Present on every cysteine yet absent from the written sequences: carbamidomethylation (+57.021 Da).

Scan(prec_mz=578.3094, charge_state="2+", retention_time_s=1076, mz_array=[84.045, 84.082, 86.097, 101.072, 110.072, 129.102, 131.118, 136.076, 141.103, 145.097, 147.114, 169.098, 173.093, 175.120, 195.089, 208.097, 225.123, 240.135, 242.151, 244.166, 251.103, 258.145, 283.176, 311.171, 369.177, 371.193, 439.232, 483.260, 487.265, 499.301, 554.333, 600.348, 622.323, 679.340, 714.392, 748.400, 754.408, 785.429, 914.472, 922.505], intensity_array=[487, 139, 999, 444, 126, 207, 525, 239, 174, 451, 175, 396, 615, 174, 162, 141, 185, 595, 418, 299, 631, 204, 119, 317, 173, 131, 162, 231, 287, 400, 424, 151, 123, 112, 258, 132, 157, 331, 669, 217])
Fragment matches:
86.097,L/I immonium
914.472,y8
84.045,E-H2O immonium
101.072,Q immonium
242.151,b2
499.301,y4
785.429,y7
714.392,y6
225.123,b2-NH3
175.120,y1
600.348,y5
371.193,b3
Leading candidate: LQEANTPLNR (0.99)
Modified residues: none; Molecular formula: C48H82N16O17; Calculated monoisotopic mass: 1154.6044 Da; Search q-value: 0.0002

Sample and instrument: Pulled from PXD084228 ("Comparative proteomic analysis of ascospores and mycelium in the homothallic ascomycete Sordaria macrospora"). Species: Sordaria macrospora. Experimental condition: genotype: wild type; medium: SWG medium. Proteins were cut into peptides with trypsin. Spectra from Q Exactive HF, fragmentation method HCD.